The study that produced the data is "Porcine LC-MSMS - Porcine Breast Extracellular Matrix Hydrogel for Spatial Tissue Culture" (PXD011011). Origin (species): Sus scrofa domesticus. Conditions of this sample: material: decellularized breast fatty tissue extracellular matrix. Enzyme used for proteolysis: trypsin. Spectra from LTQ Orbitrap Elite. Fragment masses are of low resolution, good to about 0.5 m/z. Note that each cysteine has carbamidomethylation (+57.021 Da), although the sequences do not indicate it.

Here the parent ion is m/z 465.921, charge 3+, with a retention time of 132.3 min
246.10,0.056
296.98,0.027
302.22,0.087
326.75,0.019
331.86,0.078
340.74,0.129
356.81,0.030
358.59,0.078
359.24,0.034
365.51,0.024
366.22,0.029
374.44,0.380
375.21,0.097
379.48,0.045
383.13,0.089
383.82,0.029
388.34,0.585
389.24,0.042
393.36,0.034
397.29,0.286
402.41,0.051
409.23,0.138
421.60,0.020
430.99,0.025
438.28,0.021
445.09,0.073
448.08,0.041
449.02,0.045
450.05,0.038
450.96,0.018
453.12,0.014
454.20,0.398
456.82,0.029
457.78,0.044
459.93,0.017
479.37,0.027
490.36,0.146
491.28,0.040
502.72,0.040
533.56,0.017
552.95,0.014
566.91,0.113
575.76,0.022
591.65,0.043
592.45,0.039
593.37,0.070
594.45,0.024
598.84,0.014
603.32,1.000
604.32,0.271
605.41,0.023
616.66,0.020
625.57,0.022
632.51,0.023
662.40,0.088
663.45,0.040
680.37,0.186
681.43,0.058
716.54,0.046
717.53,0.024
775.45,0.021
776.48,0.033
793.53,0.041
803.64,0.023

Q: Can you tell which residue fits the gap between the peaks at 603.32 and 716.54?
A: A residue mass of 113.08, that of leucine or isoleucine (L/I), matches the observed gap of 113.22.

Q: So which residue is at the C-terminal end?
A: K = lysine.

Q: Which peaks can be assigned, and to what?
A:
375.21: y3
490.36: y4
603.32: y5
302.22: y5^2
716.54: y6
366.22: b3
479.37: b4
593.37: b5
680.37: b6
340.74: b6^2
793.53: b7
397.29: b7^2
454.20: b8^2
662.40: b6-H2O
775.45: b7-H2O
388.34: b7-H2O^2
566.91: b10-H2O^2
491.28: y4 iso1
594.45: b5 iso1
604.32: y5 iso1
663.45: b6-H2O iso1
681.43: b6 iso1
717.53: y6 iso1

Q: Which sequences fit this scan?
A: HLDLNSIIDEVK
Reliability: 99%
Other candidates: n/a

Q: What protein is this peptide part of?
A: Keratin, type II cytoskeletal 1 (KRT1, A0A8D1UWX1), residues 350 to 361; it is shared, with other genes numbering 1.